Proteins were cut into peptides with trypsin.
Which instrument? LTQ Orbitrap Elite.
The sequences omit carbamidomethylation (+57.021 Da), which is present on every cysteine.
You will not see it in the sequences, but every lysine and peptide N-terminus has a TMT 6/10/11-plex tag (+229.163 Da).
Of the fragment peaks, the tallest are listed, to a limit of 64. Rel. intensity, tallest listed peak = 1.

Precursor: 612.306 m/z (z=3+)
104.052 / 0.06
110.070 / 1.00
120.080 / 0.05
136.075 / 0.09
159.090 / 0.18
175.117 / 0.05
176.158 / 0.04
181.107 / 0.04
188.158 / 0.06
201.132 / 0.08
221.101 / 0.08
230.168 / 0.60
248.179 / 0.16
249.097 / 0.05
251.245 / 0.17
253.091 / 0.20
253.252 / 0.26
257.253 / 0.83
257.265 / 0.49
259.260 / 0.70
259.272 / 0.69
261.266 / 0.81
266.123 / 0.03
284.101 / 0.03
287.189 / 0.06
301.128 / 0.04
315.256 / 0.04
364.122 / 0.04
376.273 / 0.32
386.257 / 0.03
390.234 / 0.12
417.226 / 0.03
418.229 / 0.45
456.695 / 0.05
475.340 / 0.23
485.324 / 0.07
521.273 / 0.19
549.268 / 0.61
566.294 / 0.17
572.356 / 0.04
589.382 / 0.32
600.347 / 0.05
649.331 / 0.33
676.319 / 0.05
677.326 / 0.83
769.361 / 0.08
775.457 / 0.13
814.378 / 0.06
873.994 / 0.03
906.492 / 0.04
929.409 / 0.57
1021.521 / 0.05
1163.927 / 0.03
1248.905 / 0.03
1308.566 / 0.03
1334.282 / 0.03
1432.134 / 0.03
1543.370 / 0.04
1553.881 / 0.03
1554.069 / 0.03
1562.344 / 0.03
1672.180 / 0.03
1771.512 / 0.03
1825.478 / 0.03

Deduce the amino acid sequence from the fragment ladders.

For precursor m/z 612.306 and charge 3+: neutral mass 1833.896 Da.

Here is the y series, read from the C-terminus and starting from water plus a proton (19.018):
y1 376.273: +357.255 = K(+229.16)
y2 475.340: +99.067 = V
y3 589.382: +114.042 = N
y4 775.457: +186.075 = W
y5 906.492: +131.035 = M
y6 1021.521: +115.029 = D
MH+ - last y ion: 813.38 = residues left unassigned

From a start of one proton (1.007), the b ions read from the N-terminal end:
b1 287.189: +286.182 = G with the terminal +229.16
b2 418.229: +131.040 = M
b3 549.268: +131.039 = M
b4 677.326: +128.058 = Q
b5 814.378: +137.052 = H
b6 929.409: +115.031 = D

The matching peptide is GMMQHDMWNVK; 1833.909 Da is its calculated mass.

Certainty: secure
Fragment matches: 104.052 = imm M, 110.070 = imm H, 159.090 = imm W, 230.168 = whole tag, 253.091 = HD internal, 266.123 = QH internal, 287.189 = b1, 301.128 = WN internal, 376.273 = y1, 390.234 = a2, 418.229 = b2, 456.695 = b6-17^2+, 475.340 = y2, 521.273 = a3, 549.268 = b3, 572.356 = y3-17, 589.382 = y3, 649.331 = a4, 677.326 = b4, 775.457 = y4, 814.378 = b5, 906.492 = y5, 929.409 = b6, 1021.521 = y6